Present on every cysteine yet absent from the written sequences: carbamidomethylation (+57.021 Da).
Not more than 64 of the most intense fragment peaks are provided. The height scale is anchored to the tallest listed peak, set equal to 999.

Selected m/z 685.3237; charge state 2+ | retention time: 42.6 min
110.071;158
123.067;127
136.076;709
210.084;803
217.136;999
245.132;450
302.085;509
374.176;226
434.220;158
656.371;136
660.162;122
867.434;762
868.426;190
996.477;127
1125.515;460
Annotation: 867.434 (y7+) | 434.220 (y7++) | 996.477 (y8+) | 1125.515 (y9+) | 245.132 (b2+) | 374.176 (b3+) | 217.136 (a2+) | 110.071 (immonium H)
Match: MIEEPHEELSR
Match confidence: 0.90
Modified residues: none; Theoretical neutral mass: 1368.6344 Da; Mass error: -1.1 ppm; Bonds covered: 3 of 10; Residues whose order the peaks leave open: M1-I2, P5-R11

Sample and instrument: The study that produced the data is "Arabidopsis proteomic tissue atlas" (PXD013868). The sample is from Arabidopsis thaliana. Sample details: strain: Columbia-0; genotype: wild type. Proteolysis was carried out with trypsin. Mass spectrometer: Q Exactive HF. Fragmentation method: HCD.